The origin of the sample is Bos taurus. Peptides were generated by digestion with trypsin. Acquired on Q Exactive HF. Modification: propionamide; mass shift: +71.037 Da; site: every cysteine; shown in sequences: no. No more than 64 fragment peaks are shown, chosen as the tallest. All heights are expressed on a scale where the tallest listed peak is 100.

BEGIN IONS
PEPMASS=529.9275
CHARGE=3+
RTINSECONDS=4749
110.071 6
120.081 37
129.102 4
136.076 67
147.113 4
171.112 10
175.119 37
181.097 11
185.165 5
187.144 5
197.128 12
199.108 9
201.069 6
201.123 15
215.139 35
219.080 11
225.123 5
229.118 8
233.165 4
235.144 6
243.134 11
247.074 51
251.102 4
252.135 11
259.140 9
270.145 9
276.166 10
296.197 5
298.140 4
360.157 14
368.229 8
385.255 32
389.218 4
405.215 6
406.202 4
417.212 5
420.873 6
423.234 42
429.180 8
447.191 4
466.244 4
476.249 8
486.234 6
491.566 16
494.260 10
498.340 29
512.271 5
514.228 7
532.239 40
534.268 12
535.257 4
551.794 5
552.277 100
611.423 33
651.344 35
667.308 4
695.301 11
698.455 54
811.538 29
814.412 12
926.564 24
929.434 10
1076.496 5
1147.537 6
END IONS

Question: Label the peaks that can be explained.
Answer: 175.12 y1+ | 276.17 y2+ | 423.23 y3+ | 552.28 y4+ | 651.34 y5+ | 814.41 y6+ | 929.43 y7+ | 1076.50 y8+ | 1147.54 y9+ | 243.13 b2+ | 512.27 b5+ | 259.14 y2-NH3+ | 534.27 y4-H2O+ | 225.12 b2-H2O+ | 494.26 b5-H2O+ | 215.14 a2+ | 171.11 int PT-CO | 181.10 int PT-H2O | 199.11 int PT | 201.12 int VE-CO | 229.12 int VE | 252.14 int PTA-H2O | 270.15 int PTA | 417.21 int PTAF | 532.24 int PTAFD | 695.30 int PTAFDY | 120.08 immonium F | 136.08 immonium Y

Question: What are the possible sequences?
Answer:
1) ELPTAFDYVEFTR (almost certain, 99%)
Probable second peptide in the scan: MDLSLLPLR (2+, m/z 529.31): 247.07 b2+ | 360.16 b3+ | 385.26 y3+ | 447.19 b4+ | 498.34 y4+ | 611.42 y5+ | 698.46 y6+ | 811.54 y7+ | 926.56 y8+